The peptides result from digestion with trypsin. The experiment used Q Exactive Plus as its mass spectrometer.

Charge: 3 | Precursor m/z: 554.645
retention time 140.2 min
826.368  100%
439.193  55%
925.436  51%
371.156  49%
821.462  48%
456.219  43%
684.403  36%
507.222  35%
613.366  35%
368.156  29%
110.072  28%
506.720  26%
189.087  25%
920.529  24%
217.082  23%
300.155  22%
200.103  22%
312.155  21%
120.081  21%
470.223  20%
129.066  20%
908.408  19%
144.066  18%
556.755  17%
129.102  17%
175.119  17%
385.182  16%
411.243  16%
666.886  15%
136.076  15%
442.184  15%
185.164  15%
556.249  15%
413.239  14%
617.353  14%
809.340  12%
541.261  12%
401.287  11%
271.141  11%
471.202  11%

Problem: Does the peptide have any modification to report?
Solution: No, nothing to report.

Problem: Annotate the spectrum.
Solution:
y1	175.12
y3	401.29
y5	613.37
y6	684.40
y7	821.46
y8	920.53
y11++	617.35
y12++	666.89
b2	217.08
b3-H2O	312.16
a2	189.09
internal VEA	300.16
internal IVEA	413.24
imm H	110.07

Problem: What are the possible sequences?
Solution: DTIVEAIVHAPDIIR, near certain

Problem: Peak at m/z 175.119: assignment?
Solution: m/z 175.119 is assigned as y1, that is, the last residue (R), charge 1+.

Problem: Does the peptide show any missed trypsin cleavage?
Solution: No missed cleavages.